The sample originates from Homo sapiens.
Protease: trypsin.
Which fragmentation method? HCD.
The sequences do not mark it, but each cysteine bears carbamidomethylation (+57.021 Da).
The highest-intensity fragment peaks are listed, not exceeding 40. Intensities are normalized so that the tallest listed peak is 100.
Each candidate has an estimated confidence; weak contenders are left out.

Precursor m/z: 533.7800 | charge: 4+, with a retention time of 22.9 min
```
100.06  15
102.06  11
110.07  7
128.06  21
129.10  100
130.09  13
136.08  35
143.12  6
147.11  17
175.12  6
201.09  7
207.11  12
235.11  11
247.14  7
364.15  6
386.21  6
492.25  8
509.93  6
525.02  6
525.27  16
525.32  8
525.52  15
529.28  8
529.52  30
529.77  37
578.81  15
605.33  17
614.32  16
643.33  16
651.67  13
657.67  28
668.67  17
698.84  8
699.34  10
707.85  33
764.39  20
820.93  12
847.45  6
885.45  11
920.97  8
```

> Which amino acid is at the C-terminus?
K = lysine.

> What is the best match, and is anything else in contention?
KYAELLEEHRNSQKQMK
How sure: secure

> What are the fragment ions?
129.10  y1-H2O
529.77  precursor-NH3⁴⁺ 13C
136.08  imm Y
707.85  y11²⁺
529.52  precursor-NH3⁴⁺
764.39  y12²⁺
668.67  y16³⁺
147.11  y1
605.33  b5
643.33  y10²⁺
614.32  y15³⁺
578.81  y9²⁺
130.09  y1-NH3
207.11  internal YA-CO
820.93  y13²⁺
235.11  internal YA
102.06  imm E
885.45  y14²⁺
699.34  y11-NH3²⁺
698.84  y11-H2O²⁺
529.28  precursor-H2O⁴⁺
920.97  y15²⁺
492.25  b4
201.09  internal AE
110.07  imm H
386.21  y9³⁺
847.45  b7
509.93  y12³⁺
364.15  internal YAE

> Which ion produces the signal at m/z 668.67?
What appears at m/z 668.67 is y16³⁺, namely the last 16 residues (YAELLEEHRNSQKQMK), charge 3+.

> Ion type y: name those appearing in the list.
y1, y9, y10, y11, y12, y13, y14, y15 and y16.